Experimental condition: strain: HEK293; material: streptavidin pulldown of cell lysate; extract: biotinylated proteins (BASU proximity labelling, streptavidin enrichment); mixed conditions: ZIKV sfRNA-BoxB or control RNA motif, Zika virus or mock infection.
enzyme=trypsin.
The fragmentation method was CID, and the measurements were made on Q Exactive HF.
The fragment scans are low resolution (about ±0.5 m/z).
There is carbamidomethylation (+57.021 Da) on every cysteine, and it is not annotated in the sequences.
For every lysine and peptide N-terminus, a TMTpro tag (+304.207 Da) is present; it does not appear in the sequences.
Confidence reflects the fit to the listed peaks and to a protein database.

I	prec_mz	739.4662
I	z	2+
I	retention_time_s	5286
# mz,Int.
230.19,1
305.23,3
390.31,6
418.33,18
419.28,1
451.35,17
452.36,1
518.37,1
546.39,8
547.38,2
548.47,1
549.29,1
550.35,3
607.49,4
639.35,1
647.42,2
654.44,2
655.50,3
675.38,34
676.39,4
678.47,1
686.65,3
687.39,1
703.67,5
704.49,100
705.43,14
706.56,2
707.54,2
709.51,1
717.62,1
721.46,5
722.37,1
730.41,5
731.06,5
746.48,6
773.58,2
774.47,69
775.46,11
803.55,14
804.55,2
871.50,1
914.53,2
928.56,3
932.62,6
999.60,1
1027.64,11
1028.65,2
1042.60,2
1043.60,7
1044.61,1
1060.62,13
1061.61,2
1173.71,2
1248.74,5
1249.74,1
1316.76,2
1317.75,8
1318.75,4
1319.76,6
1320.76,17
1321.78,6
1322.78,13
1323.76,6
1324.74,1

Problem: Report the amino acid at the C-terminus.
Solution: K, lysine.

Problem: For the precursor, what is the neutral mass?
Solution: It is 1476.918 Da, since (m/z − 1.00728) × 2 gives that value.

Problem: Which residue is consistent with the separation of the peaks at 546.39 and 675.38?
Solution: Between the peaks lies a gap of 128.99, matching glutamate (E), for which the residue mass is 129.04.

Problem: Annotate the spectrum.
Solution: a1 = 390.31, b1 = 418.33, b1 13C = 419.28, y1 = 451.35, y1 13C = 452.36, b2 = 546.39, b2 13C = 547.38, y2 = 550.35, y3 = 607.49, a3 = 647.42, b3 = 675.38, b3 13C = 676.39, y4 = 704.49, y4 13C = 705.43, precursor-H2O(2+) = 730.41, a4 = 746.48, b4 = 774.47, b4 13C = 775.46, y5 = 803.55, y5 13C = 804.55, b5 = 871.50, b6 = 928.56, y6 = 932.62, b7 = 1027.64, b7 13C = 1028.65, y7-H2O = 1042.60, y7-NH3 = 1043.60, y7-NH3 13C = 1044.61, y7 = 1060.62, y7 13C = 1061.61

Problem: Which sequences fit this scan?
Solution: IQEVPGVK (0.99)

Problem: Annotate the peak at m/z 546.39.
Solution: m/z 546.39, ion b2, the first 2 residues (IQ), charge 1+.

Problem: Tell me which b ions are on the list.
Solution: b1, b2, b3, b4, b5, b6 and b7.

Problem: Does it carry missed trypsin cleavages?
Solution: Zero.

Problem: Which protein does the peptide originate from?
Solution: Glutathione S-transferase C-terminal domain-containing protein (GSTCD, Q8NEC7), residues 322 to 329.